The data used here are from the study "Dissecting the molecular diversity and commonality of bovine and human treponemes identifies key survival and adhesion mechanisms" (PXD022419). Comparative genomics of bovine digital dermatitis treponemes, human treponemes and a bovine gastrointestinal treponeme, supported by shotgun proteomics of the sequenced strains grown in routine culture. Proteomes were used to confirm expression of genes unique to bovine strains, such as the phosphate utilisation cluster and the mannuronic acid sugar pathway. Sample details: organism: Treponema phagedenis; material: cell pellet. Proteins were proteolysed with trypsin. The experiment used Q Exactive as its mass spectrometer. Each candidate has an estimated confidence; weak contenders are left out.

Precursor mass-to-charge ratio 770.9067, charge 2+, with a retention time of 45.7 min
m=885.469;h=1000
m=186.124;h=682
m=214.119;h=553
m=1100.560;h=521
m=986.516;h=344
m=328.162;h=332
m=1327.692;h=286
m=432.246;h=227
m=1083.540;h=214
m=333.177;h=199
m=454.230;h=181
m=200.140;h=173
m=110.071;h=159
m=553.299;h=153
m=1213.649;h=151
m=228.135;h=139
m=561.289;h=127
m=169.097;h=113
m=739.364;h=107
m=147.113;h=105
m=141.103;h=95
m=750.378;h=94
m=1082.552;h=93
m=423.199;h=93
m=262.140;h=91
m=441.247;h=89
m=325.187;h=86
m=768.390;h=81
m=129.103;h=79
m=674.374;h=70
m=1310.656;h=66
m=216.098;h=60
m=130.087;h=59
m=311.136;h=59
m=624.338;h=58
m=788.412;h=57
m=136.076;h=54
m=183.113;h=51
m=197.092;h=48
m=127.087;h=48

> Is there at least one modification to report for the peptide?
None to report.

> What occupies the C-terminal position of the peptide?
That is lysine (K).

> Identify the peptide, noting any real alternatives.
NVNLNTPNLEVADK
Estimated confidence: confident
Next best: none

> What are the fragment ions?
147.113 is y1 | 262.140 is y2 | 333.177 is y3 | 432.246 is y4 | 561.289 is y5 | 674.374 is y6 | 788.412 is y7 | 885.469 is y8 | 986.516 is y9 | 1100.560 is y10 | 1213.649 is y11 | 1327.692 is y12 | 214.119 is b2 | 328.162 is b3 | 441.247 is b4 | 129.103 is y1-H2O | 130.087 is y1-NH3 | 1082.552 is y10-H2O | 1083.540 is y10-NH3 | 1310.656 is y12-NH3 | 197.092 is b2-NH3 | 311.136 is b3-NH3 | 186.124 is a2 | 200.140 is int(NL-CO) | 216.098 is int(NT) | 228.135 is int(NL) | 325.187 is int(PNL) | 454.230 is int(PNLE) | 553.299 is int(PNLEV) | 624.338 is int(PNLEVA)